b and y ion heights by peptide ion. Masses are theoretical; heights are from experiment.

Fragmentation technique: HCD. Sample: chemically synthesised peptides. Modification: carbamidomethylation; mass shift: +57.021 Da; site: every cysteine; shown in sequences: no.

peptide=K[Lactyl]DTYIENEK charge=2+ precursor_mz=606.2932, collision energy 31
#1 (147.11,100) [y1]
#2 (276.16,29) [y2]
#3 (316.15,67) [b2]
#4 (390.20,33) [y3]
#5 (398.20,10) [y6^2]
#6 (519.24,40) [y4]
#7 (533.24,3) [b8^2]
#8 (632.33,29) [y5]
#9 (795.39,46) [y6]
#10 (822.39,4) [b6]
#11 (896.44,55) [y7]
#12 (1011.46,64) [y8]

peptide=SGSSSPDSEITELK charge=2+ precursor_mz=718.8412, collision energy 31
#1 (145.06,19) [b2]
#2 (147.11,23) [y1]
#3 (232.09,25) [b3]
#4 (260.20,16) [y2]
#5 (319.12,7) [b4]
#6 (389.24,5) [y3]
#7 (406.16,7) [b5]
#8 (490.29,21) [y4]
#9 (516.27,33) [y9^2]
#10 (559.78,8) [y10^2]
#11 (603.30,2) [y11^2]
#12 (603.37,10) [y5]
#13 (618.24,1) [b7]
#14 (705.27,1) [b8]
#15 (732.41,5) [y6]
#16 (819.45,18) [y7]
#17 (934.47,9) [y8]
#18 (947.40,1) [b10]
#19 (1031.53,100) [y9]
#20 (1118.56,18) [y10]
#21 (1205.59,6) [y11]
#22 (1292.62,2) [y12]

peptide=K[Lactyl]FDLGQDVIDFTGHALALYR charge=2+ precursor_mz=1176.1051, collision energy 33
#1 (175.12,18) [y1]
#2 (338.18,11) [y2]
#3 (348.19,23) [b2]
#4 (451.27,9) [y3]
#5 (463.22,100) [b3]
#6 (522.30,18) [y4]
#7 (576.30,9) [b4]
#8 (632.33,7) [y11^2]
#9 (633.32,6) [b5]
#10 (635.39,14) [y5]
#11 (706.42,21) [y6]
#12 (843.48,12) [y7]
#13 (876.41,8) [b7]
#14 (900.51,27) [y8]
#15 (975.48,4) [b8]
#16 (1001.55,26) [y9]
#17 (1148.62,56) [y10]
#18 (1203.59,3) [b10]
#19 (1263.65,65) [y11]
#20 (1376.73,64) [y12]
#21 (1475.80,29) [y13]
#22 (1590.83,27) [y14]
#23 (1716.82,3) [b15]
#24 (1718.89,10) [y15]
#25 (1775.91,26) [y16]
#26 (1888.99,6) [y17]

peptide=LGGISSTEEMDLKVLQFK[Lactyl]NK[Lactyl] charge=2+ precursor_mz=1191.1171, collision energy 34
#1 (171.11,100) [b2]
#2 (228.13,24) [b3]
#3 (341.22,37) [b4]
#4 (533.29,100) [y3]
#5 (680.36,89) [y4]
#6 (808.42,52) [y5]
#7 (1148.67,56) [y8]

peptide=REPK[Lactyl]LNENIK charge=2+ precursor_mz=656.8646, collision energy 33
#1 (147.11,48) [y1]
#2 (260.20,26) [y2]
#3 (286.15,22) [b2]
#4 (348.71,3) [b5^2]
#5 (374.24,12) [y3]
#6 (383.20,2) [b3]
#7 (405.73,7) [b6^2]
#8 (470.25,25) [b7^2]
#9 (503.28,9) [y4]
#10 (527.27,9) [b8^2]
#11 (583.32,28) [b4]
#12 (583.81,10) [b9^2]
#13 (617.33,7) [y5]
#14 (696.40,32) [b5]
#15 (730.41,5) [y6]
#16 (810.45,29) [b6]
#17 (939.49,52) [b7]
#18 (1027.58,12) [y8]
#19 (1053.53,100) [b8]
#20 (1156.62,3) [y9]
#21 (1166.62,27) [b9]

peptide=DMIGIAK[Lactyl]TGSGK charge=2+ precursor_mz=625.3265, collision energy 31
#1 (147.11,16) [y1]
#2 (204.13,19) [y2]
#3 (247.07,70) [b2]
#4 (291.17,24) [y3]
#5 (348.19,16) [y4]
#6 (360.16,16) [b3]
#7 (360.70,2) [y7^2]
#8 (401.21,4) [b7^2]
#9 (417.18,19) [b4]
#10 (417.24,3) [y8^2]
#11 (445.75,2) [y9^2]
#12 (449.24,32) [y5]
#13 (523.76,1) [b10^2]
#14 (530.26,4) [b5]
#15 (649.35,20) [y6]
#16 (720.39,56) [y7]
#17 (801.42,1) [b7]
#18 (833.47,18) [y8]
#19 (890.49,100) [y9]
#20 (1003.58,15) [y10]

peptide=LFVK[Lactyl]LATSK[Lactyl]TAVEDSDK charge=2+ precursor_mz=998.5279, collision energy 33
#1 (147.11,31) [y1]
#2 (261.16,100) [b2]
#3 (349.17,18) [y3]
#4 (360.23,20) [b3]
#5 (464.20,41) [y4]
#6 (560.34,29) [b4]
#7 (593.24,63) [y5]
#8 (692.31,32) [y6]
#9 (763.35,41) [y7]
#10 (864.39,51) [y8]
#11 (1064.51,22) [y9]
#12 (1151.54,49) [y10]
#13 (1252.59,64) [y11]
#14 (1323.63,90) [y12]
#15 (1436.71,38) [y13]
#16 (1636.83,24) [y14]

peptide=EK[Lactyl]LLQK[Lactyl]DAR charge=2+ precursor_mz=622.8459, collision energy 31
#1 (175.12,39) [y1]
#2 (246.16,50) [y2]
#3 (330.17,41) [b2]
#4 (345.18,9) [y5^2]
#5 (361.18,13) [y3]
#6 (401.72,10) [y6^2]
#7 (443.25,20) [b3]
#8 (556.33,2) [b4]
#9 (558.32,4) [y8^2]
#10 (561.30,50) [y4]
#11 (684.39,1) [b5]
#12 (689.36,72) [y5]
#13 (802.44,100) [y6]
#14 (884.51,1) [b6]
#15 (915.53,100) [y7]
#16 (1115.64,1) [y8]

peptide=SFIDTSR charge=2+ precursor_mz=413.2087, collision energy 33
#1 (175.12,27) [y1]
#2 (235.11,21) [b2]
#3 (262.15,5) [y2]
#4 (296.16,8) [y5^2]
#5 (363.20,74) [y3]
#6 (478.23,76) [y4]
#7 (591.31,100) [y5]
#8 (738.38,3) [y6]

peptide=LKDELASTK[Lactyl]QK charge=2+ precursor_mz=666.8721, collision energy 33
#1 (147.11,7) [y1]
#2 (242.19,20) [b2]
#3 (275.17,8) [y2]
#4 (357.21,12) [b3]
#5 (475.29,14) [y3]
#6 (486.26,10) [b4]
#7 (576.34,12) [y4]
#8 (599.34,5) [b5]
#9 (610.33,34) [y10^2]
#10 (663.37,32) [y5]
#11 (670.38,5) [b6]
#12 (734.40,52) [y6]
#13 (757.41,1) [b7]
#14 (847.49,29) [y7]
#15 (858.46,2) [b8]
#16 (976.53,23) [y8]
#17 (1058.57,2) [b9]
#18 (1091.56,100) [y9]
#19 (1186.63,1) [b10]
#20 (1219.65,3) [y10]

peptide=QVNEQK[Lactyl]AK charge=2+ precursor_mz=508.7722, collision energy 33
#1 (147.11,22) [y1]
#2 (218.15,4) [y2]
#3 (338.19,2) [y5^2]
#4 (342.18,24) [b3]
#5 (418.27,37) [y3]
#6 (471.22,11) [b4]
#7 (546.32,44) [y4]
#8 (675.37,100) [y5]

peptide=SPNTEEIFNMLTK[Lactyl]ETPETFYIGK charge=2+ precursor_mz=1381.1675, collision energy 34
#1 (147.11,37) [y1]
#2 (204.13,40) [y2]
#3 (400.18,41) [b4]
#4 (480.28,44) [y4]
#5 (658.27,49) [b6]
#6 (771.35,40) [b7]
#7 (954.49,100) [y8]